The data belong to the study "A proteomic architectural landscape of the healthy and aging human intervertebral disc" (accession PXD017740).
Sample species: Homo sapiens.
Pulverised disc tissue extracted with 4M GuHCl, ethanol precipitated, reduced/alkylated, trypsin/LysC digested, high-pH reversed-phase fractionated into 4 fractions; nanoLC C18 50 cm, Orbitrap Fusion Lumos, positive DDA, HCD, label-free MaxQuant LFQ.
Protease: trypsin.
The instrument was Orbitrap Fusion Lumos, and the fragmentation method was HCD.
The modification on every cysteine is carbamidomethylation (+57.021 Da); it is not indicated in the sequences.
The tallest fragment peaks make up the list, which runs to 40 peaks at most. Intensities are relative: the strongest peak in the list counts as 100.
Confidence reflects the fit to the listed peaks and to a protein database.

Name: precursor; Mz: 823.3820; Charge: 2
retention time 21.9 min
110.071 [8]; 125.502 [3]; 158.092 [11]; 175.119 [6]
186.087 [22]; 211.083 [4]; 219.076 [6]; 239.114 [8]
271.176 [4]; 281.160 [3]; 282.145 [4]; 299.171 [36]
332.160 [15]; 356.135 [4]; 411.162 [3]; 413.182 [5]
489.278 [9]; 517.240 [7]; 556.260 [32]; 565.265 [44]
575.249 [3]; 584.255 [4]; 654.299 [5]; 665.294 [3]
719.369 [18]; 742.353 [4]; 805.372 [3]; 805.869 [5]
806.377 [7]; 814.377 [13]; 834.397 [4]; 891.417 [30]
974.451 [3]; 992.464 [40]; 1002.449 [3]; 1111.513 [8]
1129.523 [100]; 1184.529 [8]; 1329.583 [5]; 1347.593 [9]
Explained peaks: 175.119 is y1+ +R | 489.278 is y4+ +SQV | 719.369 is y6+ +TE | 834.397 is y7+ +D | 891.417 is y8+ +G | 992.464 is y9+ +T | 1129.523 is y10+ +H | 565.265 is y10++ | 1347.593 is y11+ +W[+31.9898] | 186.087 is b2+ +NA | 299.171 is b3+ +L | 517.240 is b4+ +W[+31.9898] | 654.299 is b5+ +H | 974.451 is y9-H2O+ | 1111.513 is y10-H2O+ | 556.260 is y10-H2O++ | 1329.583 is y11-H2O+ | 665.294 is y11-H2O++ | 281.160 is b3-H2O+ | 282.145 is b3-NH3+ | 158.092 is a2+ | 271.176 is a3+ | 814.377 is precursor-H2O++ | 239.114 is internal HT | 332.160 is internal LW[+31.9898] | 356.135 is internal W[+31.9898]H | 411.162 is internal HTGD | 110.071 is imm. H
Suggested sequence: NALW[+31.9898]HTGDTESQVR, 90%
PTMs: dioxidation on W4
Chemical formula: C68H104N22O26
Calculated mass: 1644.7492 Da
Intensity explained: 89%
Bonds covered: 9 of 13
Protein: Cartilage oligomeric matrix protein (COMP, P49747)
Residues: 652-665
Measured neutral mass: 1644.749 Da
Order not shown by the fragments: N1-A2, T9-E10, S11-V13